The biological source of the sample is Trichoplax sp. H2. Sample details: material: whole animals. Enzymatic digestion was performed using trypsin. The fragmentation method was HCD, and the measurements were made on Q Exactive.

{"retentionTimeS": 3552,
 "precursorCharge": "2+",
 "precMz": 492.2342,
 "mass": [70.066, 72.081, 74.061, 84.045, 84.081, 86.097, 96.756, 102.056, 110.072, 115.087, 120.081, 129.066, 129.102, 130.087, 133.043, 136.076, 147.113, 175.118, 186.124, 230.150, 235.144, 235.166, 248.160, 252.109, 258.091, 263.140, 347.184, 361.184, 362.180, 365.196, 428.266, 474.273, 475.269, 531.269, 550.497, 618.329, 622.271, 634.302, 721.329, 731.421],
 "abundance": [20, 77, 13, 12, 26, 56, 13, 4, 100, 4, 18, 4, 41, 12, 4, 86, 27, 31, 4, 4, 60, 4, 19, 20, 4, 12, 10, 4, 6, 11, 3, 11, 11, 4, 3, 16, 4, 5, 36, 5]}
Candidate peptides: {"VYSC[Carbamidomethyl]IGER": 0.99}
Formula: C41H66N12O14S | Calculated monoisotopic mass: 982.4542 Da | Error: -0.4 ppm | Bond coverage: 5 of 7 | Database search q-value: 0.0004 | Precursor neutral mass: 982.454 Da
Peaks accounted for: 72.081 imm V, 84.045 imm E-H2O, 86.097 imm L/I, 102.056 imm E, 133.043 imm C(cam), 136.076 imm Y, 175.118 y1, 235.144 a2, 263.140 b2, 361.184 y3, 474.273 y4, 634.302 y5, 721.329 y6